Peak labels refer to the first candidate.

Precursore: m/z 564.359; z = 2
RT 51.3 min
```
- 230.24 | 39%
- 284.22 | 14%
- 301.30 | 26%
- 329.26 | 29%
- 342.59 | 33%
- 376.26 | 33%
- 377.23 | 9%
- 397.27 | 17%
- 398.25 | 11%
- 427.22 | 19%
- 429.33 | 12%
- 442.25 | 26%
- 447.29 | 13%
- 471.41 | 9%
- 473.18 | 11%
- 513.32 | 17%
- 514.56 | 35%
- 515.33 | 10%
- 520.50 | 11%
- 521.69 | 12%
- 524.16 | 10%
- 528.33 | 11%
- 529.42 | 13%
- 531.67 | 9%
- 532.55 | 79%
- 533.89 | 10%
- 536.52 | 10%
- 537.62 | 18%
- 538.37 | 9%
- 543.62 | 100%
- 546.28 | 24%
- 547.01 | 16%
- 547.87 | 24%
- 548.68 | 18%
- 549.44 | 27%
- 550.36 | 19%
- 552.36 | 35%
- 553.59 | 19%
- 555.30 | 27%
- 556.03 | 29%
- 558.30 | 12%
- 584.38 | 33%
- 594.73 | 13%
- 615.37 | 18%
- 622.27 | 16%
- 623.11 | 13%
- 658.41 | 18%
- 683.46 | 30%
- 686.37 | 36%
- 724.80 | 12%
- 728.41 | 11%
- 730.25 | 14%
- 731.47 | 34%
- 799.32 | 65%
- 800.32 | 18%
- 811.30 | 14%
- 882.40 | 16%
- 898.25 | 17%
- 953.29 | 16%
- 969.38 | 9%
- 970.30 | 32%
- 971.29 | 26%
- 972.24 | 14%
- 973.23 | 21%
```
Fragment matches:
  615.37 y6
  686.37 y7 +A
  799.32 y8 +L
  329.26 b1 +[+229.1629]-V
  442.25 b2 +L
  513.32 b3 +A
  584.38 b4 +A
  683.46 b5 +V
  301.30 a1
  555.30 prec-H2O²⁺
  800.32 y8 M+1
Top hit: [+229.1629]-VLAAVQAAR
Probability correct: 99%
Explained intensity: 23%
Bond coverage: 5 of 8
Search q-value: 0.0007
Protein: Midasin (MDN1, Q9NU22)
Organism: Homo sapiens
Observed mass: 1126.703 Da
Residues the ladder does not order: Q6-R9

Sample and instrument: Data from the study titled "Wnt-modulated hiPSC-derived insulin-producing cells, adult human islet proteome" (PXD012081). This sample is of Homo sapiens origin. Sample conditions: run type: fraction series; material: hiPSC-derived pancreatic endocrine cells and adult pancreatic islets (mixed in TMT pool); extract: basic pH reversed-phase peptide fraction. Protease used: trypsin. The instrument in this experiment was Orbitrap Fusion; ions were fragmented by CID. Fragment m/z values are accurate only to about 0.5.